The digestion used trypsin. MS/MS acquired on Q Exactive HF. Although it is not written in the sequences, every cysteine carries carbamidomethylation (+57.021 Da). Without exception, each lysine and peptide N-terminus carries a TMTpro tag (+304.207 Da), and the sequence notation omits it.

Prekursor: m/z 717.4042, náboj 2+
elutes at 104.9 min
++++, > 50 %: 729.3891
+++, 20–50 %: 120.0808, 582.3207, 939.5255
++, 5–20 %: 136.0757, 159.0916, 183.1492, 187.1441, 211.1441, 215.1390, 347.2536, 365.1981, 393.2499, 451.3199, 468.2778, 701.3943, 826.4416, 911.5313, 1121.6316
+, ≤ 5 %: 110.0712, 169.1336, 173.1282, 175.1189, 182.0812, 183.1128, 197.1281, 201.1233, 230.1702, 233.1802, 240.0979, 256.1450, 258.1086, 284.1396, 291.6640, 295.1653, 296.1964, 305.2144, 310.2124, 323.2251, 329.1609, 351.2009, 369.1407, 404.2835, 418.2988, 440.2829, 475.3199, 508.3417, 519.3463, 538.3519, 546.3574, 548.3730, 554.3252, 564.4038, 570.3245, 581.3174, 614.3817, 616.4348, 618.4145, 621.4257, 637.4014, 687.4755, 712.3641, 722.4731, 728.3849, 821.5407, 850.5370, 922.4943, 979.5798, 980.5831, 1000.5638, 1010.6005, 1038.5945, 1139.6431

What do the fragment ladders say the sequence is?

The precursor appears at m/z 717.4042 with charge 2+; its neutral mass is 1432.794 Da.

The b series goes from the N-terminus, and its starting value is a proton (1.007):
b1 468.2778: +467.2705 = Y with the terminal +304.21
b2 582.3207: +114.0429 = N
b3 729.3891: +147.0684 = F
b4 826.4416: +97.0525 = P
b5 939.5255: +113.0839 = L/I
b6 1038.5945: +99.0690 = V
b7 1139.6431: +101.0486 = T
Difference between MH+ less water and the last b ion: 276.15 = possibly L/I + Y (order not shown)

Putting the steps together: YNFPLVT[276.15]. This is not a full sequence. Read L as L or I.

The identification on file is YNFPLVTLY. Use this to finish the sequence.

276.15: LY, 276.147 by calculation
Calculated mass 1432.793 Da; observed 1432.794 Da.

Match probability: 99%
Fragment annotation: 182.0812 y1, 295.1653 y2, 468.2778 b1, 582.3207 b2, 729.3891 b3, 826.4416 b4, 939.5255 b5, 1038.5945 b6, 1139.6431 b7, 712.3641 b3-NH3, 922.4943 b5-NH3, 1121.6316 b7-H2O, 440.2829 a1, 554.3252 a2, 701.3943 a3, 911.5313 a5, 1010.6005 a6, 173.1282 internal VT-CO, 183.1128 internal VT-H2O, 183.1492 internal PL-CO, 187.1441 internal TL-CO, 197.1281 internal TL-H2O, 201.1233 internal VT, 211.1441 internal PL, 215.1390 internal TL, 310.2124 internal PLV, 120.0808 imm. F, 136.0757 imm. Y, 305.2144 whole tag